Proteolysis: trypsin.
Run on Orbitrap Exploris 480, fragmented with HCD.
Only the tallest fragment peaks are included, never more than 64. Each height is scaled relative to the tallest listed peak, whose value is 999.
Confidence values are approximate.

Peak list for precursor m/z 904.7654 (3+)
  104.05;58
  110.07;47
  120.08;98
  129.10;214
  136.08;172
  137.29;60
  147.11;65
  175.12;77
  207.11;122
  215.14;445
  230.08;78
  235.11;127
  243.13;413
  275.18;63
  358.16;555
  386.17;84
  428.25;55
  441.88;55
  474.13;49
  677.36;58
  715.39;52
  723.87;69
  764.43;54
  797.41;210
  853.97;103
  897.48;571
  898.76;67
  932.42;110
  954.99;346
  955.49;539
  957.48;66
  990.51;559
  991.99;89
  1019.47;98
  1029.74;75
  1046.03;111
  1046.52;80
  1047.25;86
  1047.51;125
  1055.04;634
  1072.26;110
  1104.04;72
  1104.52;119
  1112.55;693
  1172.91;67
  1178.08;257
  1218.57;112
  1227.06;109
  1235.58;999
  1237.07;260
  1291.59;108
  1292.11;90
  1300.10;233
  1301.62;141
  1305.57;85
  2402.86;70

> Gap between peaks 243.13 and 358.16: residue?
That is a gap of 115.03, so it matches aspartate (D) (residue mass 115.03).

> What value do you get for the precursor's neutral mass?
Using (m/z − 1.00728) × 3, the mass is 2711.274 Da.

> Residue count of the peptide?
Residues: 23.

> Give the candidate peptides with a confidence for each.
IEDMDEADSIFSQLMGEKVENRR (firm)

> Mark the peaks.
175.12 y1 +R
723.87 y12²⁺
797.41 y13²⁺ +F
853.97 y14²⁺ +I
897.48 y15²⁺ +S
954.99 y16²⁺ +D
990.51 y17²⁺ +A
1055.04 y18²⁺ +E
1112.55 y19²⁺ +D
1178.08 y20²⁺ +M
1235.58 y21²⁺ +D
1300.10 y22²⁺ +E
243.13 b2 +IE
358.16 b3 +D
428.25 y3-NH3
1046.03 y18-H2O²⁺
1046.52 y18-NH3²⁺
1104.04 y19-NH3²⁺
1227.06 y21-NH3²⁺
1291.59 y22-NH3²⁺
215.14 a2
898.76 prec-H2O³⁺
207.11 internal FS-CO
235.11 internal FS
104.05 imm(M)
120.08 imm(F)
955.49 y16²⁺+i

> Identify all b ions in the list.
b2 and b3.

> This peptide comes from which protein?
DNA gyrase subunit B (gyrB, A0A4V0YQB4, Solidesulfovibrio carbinolicus), residues 767 to 789.

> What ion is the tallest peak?
Ion y21²⁺ is the peak at m/z 1235.58: the last 21 residues (DMDEADSIFSQLMGEKVENRR), charge 2+.

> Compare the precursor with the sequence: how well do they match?
Using the theoretical m/z of 904.7583, one obtains an error of +7.8 ppm.